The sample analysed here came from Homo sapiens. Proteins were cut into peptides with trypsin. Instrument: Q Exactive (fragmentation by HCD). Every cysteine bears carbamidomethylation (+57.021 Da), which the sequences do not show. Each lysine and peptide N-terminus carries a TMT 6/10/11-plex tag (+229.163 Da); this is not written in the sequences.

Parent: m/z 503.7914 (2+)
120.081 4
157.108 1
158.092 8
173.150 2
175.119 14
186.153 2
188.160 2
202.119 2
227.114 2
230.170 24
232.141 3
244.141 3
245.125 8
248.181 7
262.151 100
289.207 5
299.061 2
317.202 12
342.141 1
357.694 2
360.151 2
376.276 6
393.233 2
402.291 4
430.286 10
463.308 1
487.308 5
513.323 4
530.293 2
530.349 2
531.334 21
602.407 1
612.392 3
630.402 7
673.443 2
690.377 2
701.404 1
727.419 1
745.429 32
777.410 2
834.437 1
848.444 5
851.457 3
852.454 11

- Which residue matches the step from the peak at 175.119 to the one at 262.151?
  Subtraction gives 87.032, which matches the residue mass of serine (S) (87.032).

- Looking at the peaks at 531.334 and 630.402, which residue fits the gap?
  With a residue mass of 99.068, valine (V) matches the gap of 99.068.

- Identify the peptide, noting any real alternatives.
  SLTVDSR [99%]

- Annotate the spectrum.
  - 175.12: y1
- 262.15: y2
- 690.38: y6
- 317.20: b1
- 430.29: b2
- 531.33: b3
- 630.40: b4
- 745.43: b5
- 157.11: y1-H2O
- 158.09: y1-NH3
- 244.14: y2-H2O
- 245.13: y2-NH3
- 360.15: y3-NH3
- 513.32: b3-H2O
- 612.39: b4-H2O
- 727.42: b5-H2O
- 289.21: a1
- 402.29: a2
- 602.41: a4
- 230.17: cleaved tag

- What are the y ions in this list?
  y1, y2 and y6.